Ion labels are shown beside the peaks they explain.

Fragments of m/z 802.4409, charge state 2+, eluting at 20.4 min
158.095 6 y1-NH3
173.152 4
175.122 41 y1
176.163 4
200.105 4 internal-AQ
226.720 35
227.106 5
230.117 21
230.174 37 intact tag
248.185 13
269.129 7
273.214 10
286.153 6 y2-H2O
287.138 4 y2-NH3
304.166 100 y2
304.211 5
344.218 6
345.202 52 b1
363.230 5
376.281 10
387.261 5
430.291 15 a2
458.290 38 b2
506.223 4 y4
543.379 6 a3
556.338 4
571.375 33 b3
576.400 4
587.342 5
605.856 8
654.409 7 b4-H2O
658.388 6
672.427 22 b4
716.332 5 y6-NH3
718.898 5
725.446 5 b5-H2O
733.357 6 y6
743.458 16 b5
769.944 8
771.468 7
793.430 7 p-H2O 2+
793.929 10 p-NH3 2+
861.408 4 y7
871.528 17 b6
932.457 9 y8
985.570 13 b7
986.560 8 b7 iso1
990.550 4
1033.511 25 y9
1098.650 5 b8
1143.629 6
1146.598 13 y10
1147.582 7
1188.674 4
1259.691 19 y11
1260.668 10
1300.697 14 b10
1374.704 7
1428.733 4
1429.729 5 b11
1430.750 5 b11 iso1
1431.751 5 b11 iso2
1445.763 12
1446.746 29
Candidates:
- [TMT6plex]-DLITAQNLSDER - 99%
Mods: a TMT 6/10/11-plex tag on the N-terminus | Chemical formula: C64[13C]4H115N18[15N]O25 | Monoisotopic mass: 1602.8416 Da

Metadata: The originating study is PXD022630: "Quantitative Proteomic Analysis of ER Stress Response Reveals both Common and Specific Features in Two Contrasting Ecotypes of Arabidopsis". The sample under study is from Arabidopsis thaliana. Recorded for this sample: material: whole seedlings. The digestion used trypsin. MS2 spectra: HCD, acquired on Q Exactive.